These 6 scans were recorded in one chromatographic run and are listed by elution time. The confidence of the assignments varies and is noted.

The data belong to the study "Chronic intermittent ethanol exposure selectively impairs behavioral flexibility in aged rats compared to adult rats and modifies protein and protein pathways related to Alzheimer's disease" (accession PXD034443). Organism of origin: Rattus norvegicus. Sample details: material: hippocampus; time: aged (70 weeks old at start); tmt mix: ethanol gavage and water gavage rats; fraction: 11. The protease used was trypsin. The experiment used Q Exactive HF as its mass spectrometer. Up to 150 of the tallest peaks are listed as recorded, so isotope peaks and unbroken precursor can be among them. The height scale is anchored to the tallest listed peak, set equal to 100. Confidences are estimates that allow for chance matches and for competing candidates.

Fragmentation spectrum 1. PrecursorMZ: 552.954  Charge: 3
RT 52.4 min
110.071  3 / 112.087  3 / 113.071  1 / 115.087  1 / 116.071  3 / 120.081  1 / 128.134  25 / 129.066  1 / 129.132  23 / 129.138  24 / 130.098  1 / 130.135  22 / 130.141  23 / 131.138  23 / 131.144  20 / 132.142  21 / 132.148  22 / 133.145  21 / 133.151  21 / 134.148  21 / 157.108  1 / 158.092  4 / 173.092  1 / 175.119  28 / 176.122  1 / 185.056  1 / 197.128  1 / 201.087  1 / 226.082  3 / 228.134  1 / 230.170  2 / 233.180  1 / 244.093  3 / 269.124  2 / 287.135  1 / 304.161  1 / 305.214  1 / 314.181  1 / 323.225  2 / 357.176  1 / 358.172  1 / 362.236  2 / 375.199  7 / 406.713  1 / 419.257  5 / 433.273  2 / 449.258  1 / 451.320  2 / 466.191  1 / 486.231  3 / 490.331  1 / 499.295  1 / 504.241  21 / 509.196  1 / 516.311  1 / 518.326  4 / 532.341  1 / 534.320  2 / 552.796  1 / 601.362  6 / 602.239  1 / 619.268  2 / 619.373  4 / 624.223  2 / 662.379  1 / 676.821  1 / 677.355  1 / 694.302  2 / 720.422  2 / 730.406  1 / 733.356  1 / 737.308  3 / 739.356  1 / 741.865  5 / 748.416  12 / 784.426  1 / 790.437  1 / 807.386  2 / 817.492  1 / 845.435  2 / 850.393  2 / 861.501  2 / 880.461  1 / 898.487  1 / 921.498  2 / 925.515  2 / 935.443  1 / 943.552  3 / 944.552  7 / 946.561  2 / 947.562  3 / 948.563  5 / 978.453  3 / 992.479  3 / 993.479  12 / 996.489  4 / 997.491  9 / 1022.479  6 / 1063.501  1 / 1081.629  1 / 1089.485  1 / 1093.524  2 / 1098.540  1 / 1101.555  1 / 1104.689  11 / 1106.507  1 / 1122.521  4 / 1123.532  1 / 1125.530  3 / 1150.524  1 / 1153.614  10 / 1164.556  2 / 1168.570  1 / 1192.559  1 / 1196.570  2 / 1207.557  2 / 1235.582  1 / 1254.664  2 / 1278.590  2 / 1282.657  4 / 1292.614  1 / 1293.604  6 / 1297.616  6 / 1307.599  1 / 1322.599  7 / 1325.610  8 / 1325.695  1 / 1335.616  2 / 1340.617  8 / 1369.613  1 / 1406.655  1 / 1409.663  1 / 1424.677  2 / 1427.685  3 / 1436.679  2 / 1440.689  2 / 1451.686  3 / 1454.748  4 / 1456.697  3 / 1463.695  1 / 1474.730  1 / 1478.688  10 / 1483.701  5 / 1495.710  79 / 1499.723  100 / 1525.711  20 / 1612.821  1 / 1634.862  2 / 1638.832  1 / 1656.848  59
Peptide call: unknown

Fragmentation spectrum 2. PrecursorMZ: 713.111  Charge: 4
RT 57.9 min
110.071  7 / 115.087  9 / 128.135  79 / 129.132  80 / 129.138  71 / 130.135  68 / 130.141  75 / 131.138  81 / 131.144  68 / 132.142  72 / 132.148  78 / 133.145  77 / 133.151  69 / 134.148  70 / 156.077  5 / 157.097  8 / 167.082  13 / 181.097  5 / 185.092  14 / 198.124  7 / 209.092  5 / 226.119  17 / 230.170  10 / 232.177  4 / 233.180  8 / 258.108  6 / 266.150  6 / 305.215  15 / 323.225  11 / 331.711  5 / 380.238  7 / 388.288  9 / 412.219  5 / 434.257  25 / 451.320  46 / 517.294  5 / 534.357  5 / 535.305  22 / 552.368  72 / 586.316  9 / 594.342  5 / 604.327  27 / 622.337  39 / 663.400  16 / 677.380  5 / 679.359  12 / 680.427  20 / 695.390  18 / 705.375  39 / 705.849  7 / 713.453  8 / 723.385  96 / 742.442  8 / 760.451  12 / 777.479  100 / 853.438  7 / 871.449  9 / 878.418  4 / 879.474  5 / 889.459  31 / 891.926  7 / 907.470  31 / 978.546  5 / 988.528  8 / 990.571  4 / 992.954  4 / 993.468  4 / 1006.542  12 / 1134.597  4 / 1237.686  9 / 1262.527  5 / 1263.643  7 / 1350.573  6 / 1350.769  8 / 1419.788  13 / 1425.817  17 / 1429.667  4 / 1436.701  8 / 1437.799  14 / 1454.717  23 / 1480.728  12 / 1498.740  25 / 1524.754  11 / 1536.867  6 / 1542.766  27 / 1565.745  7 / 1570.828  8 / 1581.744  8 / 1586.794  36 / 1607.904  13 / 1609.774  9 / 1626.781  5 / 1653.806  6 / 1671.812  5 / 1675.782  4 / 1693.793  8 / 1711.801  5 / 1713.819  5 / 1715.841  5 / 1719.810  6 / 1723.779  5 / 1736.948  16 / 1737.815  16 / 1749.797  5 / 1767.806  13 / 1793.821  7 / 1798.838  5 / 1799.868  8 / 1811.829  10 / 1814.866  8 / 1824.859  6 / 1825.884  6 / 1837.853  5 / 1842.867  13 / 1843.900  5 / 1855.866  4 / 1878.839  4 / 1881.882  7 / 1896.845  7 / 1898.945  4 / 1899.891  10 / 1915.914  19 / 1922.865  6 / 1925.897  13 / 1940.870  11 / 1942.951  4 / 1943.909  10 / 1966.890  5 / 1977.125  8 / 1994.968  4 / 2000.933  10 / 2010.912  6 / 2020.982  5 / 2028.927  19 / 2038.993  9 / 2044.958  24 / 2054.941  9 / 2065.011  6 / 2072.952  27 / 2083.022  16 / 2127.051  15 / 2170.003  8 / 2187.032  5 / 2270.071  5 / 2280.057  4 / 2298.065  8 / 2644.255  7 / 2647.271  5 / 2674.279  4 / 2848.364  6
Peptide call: (tmtpro)-ETSTPSVQEPTLTETEPQTK(tmtpro) plus a calcium ion in place of two protons (+37.947 Da), site not determined (prob. 90%)
From protein: Microtubule-associated protein 2 (Map2, P15146)
Assigned peaks:
128.14 → tag reporter
129.13 → tag reporter
129.14 → tag reporter
130.14 → tag reporter
130.14 → tag reporter
131.14 → tag reporter
131.14 → tag reporter
132.14 → tag reporter
132.15 → tag reporter
133.15 → tag reporter
133.15 → tag reporter
134.15 → tag reporter
157.10 → internal-PS-CO
167.08 → internal-PS-H2O
185.09 → internal-PS
198.12 → internal-PQ-CO
226.12 → internal-PQ
258.11 → internal-QE
305.22 → intact tag
331.71 → y3-H2O++
380.24 → y4-H2O++
412.22 → internal-PSVQ
434.26 → b1+
451.32 → y1+
517.29 → b2-H2O+
534.36 → y2-H2O+
535.31 → b2+
552.37 → y2+
594.34 → a3+
604.33 → b3-H2O+
622.34 → b3+
663.40 → y3-NH3+
680.43 → y3+
695.39 → a4+
705.38 → b4-H2O+
723.39 → b4+
760.45 → y4-NH3+
777.48 → y4+
879.47 → a6+
889.46 → b6-H2O+
907.47 → b6+
978.55 → a7+
988.53 → b7-H2O+
1006.54 → b7+
1134.60 → b8+
1263.64 → b9+
1586.79 → y11+
1715.84 → y12+
1814.87 → a14+
1824.86 → b14-H2O+
1842.87 → b14+
1843.90 → y13+
1915.91 → a15+
1925.90 → b15-H2O+
1942.95 → y14+
1943.91 → b15+
2044.96 → a16+
2054.94 → b16-H2O+
2072.95 → b16+
2127.05 → y16+
2170.00 → b17+
2270.07 → a18+
2280.06 → b18-H2O+
2298.07 → b18+

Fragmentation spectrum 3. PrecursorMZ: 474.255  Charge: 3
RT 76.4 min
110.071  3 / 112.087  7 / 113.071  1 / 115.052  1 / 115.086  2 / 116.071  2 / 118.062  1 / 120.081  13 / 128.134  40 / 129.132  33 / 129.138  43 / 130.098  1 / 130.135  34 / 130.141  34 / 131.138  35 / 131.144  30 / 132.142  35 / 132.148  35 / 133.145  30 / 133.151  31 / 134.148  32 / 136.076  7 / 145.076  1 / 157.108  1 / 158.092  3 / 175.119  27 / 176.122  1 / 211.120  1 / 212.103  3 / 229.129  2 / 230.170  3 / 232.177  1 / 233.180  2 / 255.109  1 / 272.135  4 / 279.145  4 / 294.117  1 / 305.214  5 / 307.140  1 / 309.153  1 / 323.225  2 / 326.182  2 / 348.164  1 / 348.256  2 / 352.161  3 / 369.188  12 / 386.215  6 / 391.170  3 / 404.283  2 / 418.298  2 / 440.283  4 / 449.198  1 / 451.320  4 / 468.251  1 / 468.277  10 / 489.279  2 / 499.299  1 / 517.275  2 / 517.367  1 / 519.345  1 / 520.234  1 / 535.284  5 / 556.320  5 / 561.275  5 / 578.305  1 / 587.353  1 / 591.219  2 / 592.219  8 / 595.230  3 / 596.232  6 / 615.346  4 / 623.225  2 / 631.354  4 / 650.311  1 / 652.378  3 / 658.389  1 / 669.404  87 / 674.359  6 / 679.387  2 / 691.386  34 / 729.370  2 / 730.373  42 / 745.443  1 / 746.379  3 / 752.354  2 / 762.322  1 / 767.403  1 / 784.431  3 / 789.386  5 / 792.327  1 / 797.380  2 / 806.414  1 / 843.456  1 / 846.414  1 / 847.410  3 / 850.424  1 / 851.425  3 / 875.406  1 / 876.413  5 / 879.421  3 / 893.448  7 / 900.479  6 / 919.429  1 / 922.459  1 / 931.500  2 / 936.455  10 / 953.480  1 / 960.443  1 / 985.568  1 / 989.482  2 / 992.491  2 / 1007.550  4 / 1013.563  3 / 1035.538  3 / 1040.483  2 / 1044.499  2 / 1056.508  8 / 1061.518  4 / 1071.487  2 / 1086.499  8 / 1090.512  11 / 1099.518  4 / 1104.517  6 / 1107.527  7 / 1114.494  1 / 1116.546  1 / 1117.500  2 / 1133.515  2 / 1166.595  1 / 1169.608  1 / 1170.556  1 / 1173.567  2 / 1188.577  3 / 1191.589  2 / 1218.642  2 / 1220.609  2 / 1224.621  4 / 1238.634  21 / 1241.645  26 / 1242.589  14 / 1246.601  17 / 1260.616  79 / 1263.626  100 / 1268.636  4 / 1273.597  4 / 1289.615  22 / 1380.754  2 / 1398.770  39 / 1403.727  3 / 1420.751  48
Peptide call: (tmtpro)-YFDLGLPNR plus a sodium ion in place of a proton (+21.982 Da), site not determined (prob. 90%)
From protein: Isocitrate dehydrogenase [NADP], mitochondrial (Idh2, P56574)
Assigned peaks:
112.09 → immonium R-NH3
120.08 → immonium F
128.13 → tag reporter
129.13 → tag reporter
129.14 → tag reporter
130.14 → tag reporter
130.14 → tag reporter
131.14 → tag reporter
131.14 → tag reporter
132.14 → tag reporter
132.15 → tag reporter
133.15 → tag reporter
133.15 → tag reporter
134.15 → tag reporter
136.08 → immonium Y
157.11 → y1-H2O+
158.09 → y1-NH3+
175.12 → y1+
176.12 → y1+ isotope
272.14 → y2-NH3+
305.21 → intact tag
369.19 → y3-NH3+
386.22 → y3+
440.28 → a1+
468.25 → parent-H2O+++
468.28 → b1+
499.30 → y4+
556.32 → y5+
587.35 → a2+
615.35 → b2+
652.38 → y6-NH3+
669.40 → y6+
752.35 → b3+
789.39 → y7-NH3+
806.41 → y7+
922.46 → b5+
936.46 → y8-NH3+
953.48 → y8+
1007.55 → a6+
1035.54 → b6+
1420.75 → parent+

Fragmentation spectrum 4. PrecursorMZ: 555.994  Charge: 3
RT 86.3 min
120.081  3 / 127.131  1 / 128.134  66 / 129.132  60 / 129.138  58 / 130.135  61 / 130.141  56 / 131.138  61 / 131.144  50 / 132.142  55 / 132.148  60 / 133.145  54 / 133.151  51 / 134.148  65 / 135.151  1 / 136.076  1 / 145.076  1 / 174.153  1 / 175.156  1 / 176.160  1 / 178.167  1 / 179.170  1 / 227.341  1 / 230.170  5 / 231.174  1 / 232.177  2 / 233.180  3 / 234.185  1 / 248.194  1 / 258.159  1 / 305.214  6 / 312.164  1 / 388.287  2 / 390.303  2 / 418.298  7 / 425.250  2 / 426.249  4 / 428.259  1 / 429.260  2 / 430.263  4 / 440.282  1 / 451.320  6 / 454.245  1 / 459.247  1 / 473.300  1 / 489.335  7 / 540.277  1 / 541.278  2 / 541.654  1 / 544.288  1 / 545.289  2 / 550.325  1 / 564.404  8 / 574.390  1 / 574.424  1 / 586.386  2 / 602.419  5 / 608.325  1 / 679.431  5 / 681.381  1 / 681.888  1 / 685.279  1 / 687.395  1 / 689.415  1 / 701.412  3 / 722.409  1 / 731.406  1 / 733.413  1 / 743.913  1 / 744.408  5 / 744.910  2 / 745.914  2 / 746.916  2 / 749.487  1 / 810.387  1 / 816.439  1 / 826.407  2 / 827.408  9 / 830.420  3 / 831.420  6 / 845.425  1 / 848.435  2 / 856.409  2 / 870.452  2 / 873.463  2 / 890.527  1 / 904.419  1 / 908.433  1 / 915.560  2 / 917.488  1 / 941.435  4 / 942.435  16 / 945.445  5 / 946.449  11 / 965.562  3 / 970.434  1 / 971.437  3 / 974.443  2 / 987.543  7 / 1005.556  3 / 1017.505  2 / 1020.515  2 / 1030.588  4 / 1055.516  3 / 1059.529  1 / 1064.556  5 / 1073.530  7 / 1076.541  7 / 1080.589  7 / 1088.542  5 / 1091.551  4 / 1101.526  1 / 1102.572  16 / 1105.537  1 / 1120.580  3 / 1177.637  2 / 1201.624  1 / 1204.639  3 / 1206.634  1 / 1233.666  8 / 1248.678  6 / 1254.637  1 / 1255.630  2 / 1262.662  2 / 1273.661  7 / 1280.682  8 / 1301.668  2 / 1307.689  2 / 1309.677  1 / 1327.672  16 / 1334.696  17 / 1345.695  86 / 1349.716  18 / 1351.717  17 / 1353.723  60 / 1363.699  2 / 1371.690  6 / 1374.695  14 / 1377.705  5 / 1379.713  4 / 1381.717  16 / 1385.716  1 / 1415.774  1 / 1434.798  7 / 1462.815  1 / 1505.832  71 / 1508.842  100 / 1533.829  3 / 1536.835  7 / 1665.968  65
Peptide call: (tmtpro)-LAIFTDDIK(tmtpro) plus a sodium ion in place of a proton (+21.982 Da), site not determined (prob. 40%); something else (prob. 60%)
Assigned peaks:
120.08 → immonium F
127.13 → tag reporter
128.13 → tag reporter
129.13 → tag reporter
129.14 → tag reporter
130.14 → tag reporter
130.14 → tag reporter
131.14 → tag reporter
131.14 → tag reporter
132.14 → tag reporter
132.15 → tag reporter
133.15 → tag reporter
133.15 → tag reporter
134.15 → tag reporter
135.15 → tag reporter
305.21 → intact tag
390.30 → a1+
418.30 → b1+
451.32 → y1+
459.25 → y5++
489.34 → b2+
564.40 → y2+
574.42 → a3+
602.42 → b3+
679.43 → y3+
749.49 → b4+
816.44 → y4+
917.49 → y5+
987.54 → b6+
1064.56 → y6+
1102.57 → b7+
1177.64 → y7+
1248.68 → y8+
1665.97 → parent+

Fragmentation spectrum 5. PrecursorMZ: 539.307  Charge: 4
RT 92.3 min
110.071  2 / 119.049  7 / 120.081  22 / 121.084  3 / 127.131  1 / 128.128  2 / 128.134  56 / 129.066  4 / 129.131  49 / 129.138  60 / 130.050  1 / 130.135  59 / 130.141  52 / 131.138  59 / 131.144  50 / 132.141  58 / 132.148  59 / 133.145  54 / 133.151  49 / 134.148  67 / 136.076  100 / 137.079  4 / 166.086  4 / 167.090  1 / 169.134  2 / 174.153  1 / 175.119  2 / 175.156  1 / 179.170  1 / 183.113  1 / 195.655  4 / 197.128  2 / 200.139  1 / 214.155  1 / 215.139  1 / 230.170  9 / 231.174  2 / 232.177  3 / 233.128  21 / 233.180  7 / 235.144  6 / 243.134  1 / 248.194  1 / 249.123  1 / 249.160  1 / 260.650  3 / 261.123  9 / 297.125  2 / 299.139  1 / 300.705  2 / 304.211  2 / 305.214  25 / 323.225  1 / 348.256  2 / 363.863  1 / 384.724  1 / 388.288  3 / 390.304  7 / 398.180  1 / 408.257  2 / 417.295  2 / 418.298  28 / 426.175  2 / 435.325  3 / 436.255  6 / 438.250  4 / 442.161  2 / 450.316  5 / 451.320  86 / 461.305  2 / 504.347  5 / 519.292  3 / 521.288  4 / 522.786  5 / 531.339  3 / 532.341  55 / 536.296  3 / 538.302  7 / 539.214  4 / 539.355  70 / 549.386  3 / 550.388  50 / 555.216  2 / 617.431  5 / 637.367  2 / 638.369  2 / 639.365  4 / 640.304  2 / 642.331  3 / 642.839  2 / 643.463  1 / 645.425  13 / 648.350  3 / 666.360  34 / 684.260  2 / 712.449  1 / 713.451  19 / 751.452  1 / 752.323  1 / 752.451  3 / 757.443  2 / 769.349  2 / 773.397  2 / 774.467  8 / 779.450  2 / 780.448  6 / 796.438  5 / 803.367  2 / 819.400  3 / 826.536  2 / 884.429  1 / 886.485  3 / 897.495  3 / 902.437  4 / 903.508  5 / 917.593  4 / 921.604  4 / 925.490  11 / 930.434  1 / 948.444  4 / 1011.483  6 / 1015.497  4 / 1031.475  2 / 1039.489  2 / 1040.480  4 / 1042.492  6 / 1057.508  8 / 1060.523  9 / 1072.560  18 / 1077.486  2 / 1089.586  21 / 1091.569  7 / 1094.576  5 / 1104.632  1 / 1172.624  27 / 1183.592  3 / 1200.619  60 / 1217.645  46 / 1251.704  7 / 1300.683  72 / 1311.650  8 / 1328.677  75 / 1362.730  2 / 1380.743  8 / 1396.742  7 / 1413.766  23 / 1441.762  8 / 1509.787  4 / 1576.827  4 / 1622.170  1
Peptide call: (tmtpro)-LNLEEFQQLYVK(tmtpro) plus a sodium ion in place of a proton (+21.982 Da), site not determined (prob. 90%)
From protein: Visinin-like protein 1 (Vsnl1, P62762)
Assigned peaks:
120.08 → immonium F
121.08 → immonium F isotope
127.13 → tag reporter
128.13 → tag reporter
128.13 → tag reporter
129.13 → tag reporter
129.14 → tag reporter
130.14 → tag reporter
130.14 → tag reporter
131.14 → tag reporter
131.14 → tag reporter
132.14 → tag reporter
132.15 → tag reporter
133.15 → tag reporter
133.15 → tag reporter
134.15 → tag reporter
136.08 → immonium Y
137.08 → immonium Y isotope
215.14 → internal-LE-CO
243.13 → internal-LE
305.21 → intact tag
390.30 → a1+
418.30 → b1+
451.32 → y1+
504.35 → a2+
532.34 → b2+
550.39 → y2+
555.22 → internal-E(na)FQQ
617.43 → a3+
645.43 → b3+
713.45 → y3+
757.44 → b4-NH3+
774.47 → b4+
826.54 → y4+
897.50 → a5+
925.49 → b5+
1072.56 → b6+
1172.62 → a7+
1183.59 → b7-NH3+
1200.62 → b7+
1300.68 → a8+
1311.65 → b8-NH3+
1328.68 → b8+
1362.73 → y8-H2O+
1380.74 → y8+
1413.77 → a9+
1441.76 → b9+
1509.79 → y9+

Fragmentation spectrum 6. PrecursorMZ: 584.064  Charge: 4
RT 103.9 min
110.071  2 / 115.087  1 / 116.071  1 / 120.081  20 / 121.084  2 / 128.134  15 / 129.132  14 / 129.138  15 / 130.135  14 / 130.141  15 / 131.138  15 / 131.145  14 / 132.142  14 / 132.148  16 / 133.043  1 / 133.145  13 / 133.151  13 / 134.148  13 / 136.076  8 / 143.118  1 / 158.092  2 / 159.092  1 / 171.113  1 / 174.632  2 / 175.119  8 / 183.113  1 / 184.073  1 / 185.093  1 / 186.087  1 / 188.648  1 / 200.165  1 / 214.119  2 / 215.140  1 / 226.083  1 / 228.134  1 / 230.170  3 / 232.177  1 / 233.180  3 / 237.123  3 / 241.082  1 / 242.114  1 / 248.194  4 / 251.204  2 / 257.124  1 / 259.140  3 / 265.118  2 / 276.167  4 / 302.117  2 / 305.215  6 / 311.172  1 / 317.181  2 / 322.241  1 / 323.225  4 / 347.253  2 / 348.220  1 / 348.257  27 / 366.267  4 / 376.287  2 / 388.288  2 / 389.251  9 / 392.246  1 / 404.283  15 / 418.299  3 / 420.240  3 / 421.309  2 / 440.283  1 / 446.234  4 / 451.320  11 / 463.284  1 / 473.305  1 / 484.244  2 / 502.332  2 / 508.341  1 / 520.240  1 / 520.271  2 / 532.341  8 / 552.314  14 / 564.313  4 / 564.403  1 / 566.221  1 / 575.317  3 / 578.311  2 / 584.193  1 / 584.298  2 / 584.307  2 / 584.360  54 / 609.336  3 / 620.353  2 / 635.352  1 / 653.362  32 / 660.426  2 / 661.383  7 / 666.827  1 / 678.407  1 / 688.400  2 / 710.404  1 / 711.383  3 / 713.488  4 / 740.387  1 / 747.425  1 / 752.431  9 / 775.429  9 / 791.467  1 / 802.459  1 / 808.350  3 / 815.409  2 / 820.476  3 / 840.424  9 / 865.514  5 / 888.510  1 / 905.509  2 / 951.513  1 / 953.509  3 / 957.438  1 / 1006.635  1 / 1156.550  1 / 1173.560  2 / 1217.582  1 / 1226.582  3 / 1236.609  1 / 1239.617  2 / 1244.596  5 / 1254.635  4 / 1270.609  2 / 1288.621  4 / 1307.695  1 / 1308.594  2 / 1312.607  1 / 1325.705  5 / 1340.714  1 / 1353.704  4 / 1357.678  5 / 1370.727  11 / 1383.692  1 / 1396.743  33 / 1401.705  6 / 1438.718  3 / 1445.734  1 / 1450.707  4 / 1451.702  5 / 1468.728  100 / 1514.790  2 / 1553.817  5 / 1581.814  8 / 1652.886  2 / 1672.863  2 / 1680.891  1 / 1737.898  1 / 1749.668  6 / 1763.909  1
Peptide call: not identified